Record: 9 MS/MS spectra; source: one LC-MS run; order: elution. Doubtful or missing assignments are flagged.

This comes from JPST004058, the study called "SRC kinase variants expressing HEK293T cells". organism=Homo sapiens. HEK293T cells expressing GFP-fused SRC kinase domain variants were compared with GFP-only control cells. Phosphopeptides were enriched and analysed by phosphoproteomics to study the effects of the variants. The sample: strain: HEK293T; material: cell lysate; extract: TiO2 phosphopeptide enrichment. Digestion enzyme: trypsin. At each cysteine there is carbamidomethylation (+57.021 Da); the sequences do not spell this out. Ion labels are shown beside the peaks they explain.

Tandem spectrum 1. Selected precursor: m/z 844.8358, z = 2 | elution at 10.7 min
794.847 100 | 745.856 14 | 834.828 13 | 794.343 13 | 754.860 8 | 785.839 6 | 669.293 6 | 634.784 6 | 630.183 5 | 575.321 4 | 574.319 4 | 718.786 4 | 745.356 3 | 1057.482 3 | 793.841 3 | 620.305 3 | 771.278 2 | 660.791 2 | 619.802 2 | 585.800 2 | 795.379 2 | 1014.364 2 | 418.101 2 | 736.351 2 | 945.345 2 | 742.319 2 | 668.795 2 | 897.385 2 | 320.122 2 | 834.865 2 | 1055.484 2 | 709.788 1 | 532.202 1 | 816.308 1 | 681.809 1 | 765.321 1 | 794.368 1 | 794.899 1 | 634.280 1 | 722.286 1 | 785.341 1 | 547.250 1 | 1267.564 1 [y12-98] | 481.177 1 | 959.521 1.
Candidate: S(+79.97)RSESETS(+79.97)TM(+15.99)AAKK
Chance of being right: 0.10
Other candidates: SRSESET(+79.97)S(+79.97)TM(+15.99)AAKK, probability 0.10; S(+79.97)RSESETST(+79.97)M(+15.99)AAKK, probability 0.05
The peaks do not settle the modification site.

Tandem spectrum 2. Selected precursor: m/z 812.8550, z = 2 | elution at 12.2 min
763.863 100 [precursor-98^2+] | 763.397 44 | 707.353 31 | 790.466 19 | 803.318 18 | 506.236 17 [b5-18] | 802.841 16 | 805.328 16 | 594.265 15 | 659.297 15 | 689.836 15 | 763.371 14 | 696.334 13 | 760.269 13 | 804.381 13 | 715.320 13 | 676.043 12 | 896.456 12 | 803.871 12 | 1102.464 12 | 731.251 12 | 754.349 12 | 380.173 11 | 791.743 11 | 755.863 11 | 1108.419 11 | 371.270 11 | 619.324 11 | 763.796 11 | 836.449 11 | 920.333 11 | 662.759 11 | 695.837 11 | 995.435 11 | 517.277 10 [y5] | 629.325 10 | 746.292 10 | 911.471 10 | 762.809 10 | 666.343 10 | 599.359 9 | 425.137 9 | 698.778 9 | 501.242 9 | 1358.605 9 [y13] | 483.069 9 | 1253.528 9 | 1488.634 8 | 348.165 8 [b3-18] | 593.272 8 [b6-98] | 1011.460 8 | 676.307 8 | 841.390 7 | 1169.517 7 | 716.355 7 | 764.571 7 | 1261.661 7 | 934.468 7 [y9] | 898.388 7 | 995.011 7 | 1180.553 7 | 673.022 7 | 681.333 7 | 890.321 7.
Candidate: HEVSAS(+79.97)TQSTPASSR
Chance of being right: 0.55
Other candidates: HEVS(+79.97)ASTQSTPASSR, probability 0.25
The peaks do not settle the modification site.

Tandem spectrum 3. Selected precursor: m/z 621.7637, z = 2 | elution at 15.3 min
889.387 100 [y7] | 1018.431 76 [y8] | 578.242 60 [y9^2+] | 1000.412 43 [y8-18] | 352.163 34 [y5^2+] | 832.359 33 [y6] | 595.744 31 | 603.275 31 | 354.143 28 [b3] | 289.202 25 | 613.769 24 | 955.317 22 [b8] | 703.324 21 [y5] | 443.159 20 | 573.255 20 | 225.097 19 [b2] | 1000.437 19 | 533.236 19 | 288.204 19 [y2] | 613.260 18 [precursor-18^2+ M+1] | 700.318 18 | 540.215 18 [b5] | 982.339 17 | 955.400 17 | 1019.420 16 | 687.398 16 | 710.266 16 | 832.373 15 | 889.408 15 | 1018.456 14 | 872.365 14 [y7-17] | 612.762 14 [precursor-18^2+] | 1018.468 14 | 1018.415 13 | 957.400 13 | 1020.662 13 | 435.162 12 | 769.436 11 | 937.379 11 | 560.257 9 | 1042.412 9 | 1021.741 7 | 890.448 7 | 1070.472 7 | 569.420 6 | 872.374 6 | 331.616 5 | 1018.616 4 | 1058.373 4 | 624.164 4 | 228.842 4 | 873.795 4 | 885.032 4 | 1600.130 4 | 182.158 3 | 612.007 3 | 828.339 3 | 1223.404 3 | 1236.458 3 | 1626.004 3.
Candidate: SHEGETAY(+79.97)IR
Chance of being right: 0.99

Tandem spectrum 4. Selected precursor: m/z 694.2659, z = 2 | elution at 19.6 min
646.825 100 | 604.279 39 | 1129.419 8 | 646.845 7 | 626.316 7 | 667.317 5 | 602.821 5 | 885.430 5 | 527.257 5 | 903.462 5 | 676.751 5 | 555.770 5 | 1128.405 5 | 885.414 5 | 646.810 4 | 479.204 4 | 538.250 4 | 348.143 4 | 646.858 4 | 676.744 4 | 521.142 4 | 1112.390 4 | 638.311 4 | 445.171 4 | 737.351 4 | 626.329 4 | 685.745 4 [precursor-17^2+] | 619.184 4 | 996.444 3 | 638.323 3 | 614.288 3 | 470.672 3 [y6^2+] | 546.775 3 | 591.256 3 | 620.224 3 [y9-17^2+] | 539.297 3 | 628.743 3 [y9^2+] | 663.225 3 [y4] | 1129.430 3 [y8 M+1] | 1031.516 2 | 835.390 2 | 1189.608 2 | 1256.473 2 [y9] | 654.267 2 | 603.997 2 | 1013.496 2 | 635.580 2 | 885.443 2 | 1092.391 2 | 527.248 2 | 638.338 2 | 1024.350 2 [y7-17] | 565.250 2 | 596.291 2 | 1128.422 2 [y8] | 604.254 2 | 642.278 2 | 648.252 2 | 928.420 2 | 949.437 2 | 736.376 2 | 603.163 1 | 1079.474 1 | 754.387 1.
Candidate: MQSTYNY(+79.97)NMR
Chance of being right: 0.65
Other candidates: MQSTY(+79.97)NYNMR, probability 0.20
The peaks do not settle the modification site.

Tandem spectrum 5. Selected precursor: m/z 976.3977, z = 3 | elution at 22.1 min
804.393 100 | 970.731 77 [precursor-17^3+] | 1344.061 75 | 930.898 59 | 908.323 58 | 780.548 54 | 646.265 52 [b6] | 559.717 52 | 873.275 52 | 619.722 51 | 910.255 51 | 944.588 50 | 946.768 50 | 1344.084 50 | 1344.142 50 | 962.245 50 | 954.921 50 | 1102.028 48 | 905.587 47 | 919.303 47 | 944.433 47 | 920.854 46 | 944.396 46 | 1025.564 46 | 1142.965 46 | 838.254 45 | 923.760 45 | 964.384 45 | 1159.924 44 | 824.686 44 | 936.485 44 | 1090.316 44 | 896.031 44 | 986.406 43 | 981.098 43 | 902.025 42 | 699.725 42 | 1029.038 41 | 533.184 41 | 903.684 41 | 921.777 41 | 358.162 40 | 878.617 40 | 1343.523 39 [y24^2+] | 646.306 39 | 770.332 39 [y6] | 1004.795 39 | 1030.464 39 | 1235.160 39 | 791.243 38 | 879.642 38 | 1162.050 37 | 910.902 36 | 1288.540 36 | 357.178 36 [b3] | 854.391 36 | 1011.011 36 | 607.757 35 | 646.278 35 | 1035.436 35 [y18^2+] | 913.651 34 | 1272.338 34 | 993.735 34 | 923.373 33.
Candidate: LQDSSDPDTGSEEEGSSRLS(+79.97)PPHS(+79.97)PR
Chance of being right: 0.35
Other candidates: LQDSSDPDTGSEEEGSS(+79.97)RLSPPHS(+79.97)PR, probability 0.05; LQDSSDPDTGSEEEGS(+79.97)SRLSPPHS(+79.97)PR, probability 0.05; LQDSSDPDTGS(+79.97)EEEGSSRLSPPHS(+79.97)PR, probability 0.05
The peaks do not settle the modification site.

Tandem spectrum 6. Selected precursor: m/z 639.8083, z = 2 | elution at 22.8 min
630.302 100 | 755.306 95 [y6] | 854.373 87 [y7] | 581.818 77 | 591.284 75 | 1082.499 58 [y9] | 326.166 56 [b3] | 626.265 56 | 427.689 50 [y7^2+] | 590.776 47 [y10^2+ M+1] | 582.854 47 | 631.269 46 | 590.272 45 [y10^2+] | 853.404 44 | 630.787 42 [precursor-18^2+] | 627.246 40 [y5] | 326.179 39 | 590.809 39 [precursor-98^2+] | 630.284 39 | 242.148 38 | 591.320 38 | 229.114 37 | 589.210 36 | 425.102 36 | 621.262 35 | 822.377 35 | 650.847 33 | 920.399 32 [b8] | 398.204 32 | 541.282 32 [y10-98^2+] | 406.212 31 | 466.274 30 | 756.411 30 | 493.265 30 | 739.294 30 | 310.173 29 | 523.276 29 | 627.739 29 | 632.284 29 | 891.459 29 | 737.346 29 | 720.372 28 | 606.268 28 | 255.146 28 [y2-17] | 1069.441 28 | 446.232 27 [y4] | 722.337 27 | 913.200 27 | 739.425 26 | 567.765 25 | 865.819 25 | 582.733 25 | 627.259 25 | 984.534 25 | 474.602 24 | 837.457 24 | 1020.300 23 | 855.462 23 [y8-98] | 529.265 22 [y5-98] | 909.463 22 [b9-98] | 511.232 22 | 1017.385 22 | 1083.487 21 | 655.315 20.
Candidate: VPEVVQT(+79.97)SSPR
Chance of being right: 0.65
Other candidates: VPEVVQTSS(+79.97)PR, probability 0.25; VPEVVQTS(+79.97)SPR, probability 0.05
The peaks do not settle the modification site.

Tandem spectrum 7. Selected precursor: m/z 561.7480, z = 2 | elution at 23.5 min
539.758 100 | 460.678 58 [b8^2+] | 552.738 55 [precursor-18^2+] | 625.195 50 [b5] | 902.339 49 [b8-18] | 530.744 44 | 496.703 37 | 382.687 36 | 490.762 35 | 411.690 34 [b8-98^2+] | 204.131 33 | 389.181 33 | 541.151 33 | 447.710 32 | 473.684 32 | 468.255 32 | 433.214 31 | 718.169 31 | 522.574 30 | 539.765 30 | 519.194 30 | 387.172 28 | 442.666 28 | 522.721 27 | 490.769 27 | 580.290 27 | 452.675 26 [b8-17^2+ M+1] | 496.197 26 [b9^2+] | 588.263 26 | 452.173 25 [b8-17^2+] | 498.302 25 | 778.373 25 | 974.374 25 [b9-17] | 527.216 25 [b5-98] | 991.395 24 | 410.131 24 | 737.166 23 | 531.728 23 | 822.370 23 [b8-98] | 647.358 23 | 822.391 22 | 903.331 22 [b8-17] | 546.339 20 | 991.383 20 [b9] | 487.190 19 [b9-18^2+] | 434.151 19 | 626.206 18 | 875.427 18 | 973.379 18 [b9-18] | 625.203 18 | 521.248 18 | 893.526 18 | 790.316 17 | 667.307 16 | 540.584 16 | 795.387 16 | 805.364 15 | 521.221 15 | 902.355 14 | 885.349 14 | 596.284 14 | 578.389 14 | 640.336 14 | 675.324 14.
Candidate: GEDRS(+79.97)PPTAL
Chance of being right: 0.90

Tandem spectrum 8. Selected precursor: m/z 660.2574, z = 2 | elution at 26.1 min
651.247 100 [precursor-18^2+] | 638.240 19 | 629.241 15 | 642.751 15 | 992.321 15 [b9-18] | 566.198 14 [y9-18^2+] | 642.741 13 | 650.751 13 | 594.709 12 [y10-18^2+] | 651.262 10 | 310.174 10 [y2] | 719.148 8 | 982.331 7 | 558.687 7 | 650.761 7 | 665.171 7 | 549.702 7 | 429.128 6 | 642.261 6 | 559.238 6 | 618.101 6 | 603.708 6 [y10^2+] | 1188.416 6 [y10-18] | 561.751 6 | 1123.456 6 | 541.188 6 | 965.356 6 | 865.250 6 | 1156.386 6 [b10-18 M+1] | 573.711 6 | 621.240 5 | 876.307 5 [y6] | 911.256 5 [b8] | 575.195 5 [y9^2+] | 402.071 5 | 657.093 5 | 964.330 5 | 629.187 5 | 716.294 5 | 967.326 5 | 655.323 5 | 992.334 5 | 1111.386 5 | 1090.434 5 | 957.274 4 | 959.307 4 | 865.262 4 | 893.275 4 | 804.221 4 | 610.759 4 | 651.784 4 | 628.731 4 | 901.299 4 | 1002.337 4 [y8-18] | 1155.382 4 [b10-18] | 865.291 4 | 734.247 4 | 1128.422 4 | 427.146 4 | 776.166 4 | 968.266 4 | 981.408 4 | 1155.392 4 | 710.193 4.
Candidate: LGEGSY(+79.97)GS(+79.97)VYK
Chance of being right: 0.50
Other candidates: LGEGS(+79.97)Y(+79.97)GSVYK, probability 0.25; LGEGSY(+79.97)GSVY(+79.97)K, probability 0.05; LGEGS(+79.97)YGS(+79.97)VYK, probability 0.05
The peaks do not settle the modification site.

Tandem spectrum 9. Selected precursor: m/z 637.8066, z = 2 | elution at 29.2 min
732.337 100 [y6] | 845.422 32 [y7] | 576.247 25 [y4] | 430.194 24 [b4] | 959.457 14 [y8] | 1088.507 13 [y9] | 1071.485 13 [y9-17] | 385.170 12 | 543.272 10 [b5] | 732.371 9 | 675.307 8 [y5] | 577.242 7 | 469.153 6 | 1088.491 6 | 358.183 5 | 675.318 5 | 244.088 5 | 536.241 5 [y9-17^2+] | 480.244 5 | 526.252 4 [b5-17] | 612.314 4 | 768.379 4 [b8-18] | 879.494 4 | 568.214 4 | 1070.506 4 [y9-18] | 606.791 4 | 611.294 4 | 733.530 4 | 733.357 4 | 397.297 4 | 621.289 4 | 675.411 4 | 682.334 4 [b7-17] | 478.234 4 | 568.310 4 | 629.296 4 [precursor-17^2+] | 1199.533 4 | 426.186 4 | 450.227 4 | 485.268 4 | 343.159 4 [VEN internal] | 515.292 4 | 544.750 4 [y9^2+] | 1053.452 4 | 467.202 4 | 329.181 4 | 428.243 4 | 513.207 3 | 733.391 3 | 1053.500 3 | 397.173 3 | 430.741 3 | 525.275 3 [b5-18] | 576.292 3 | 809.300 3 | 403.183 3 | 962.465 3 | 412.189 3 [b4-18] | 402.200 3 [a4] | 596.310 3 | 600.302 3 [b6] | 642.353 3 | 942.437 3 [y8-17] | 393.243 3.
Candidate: SVENLGVSY(+79.97)VK
Chance of being right: 0.99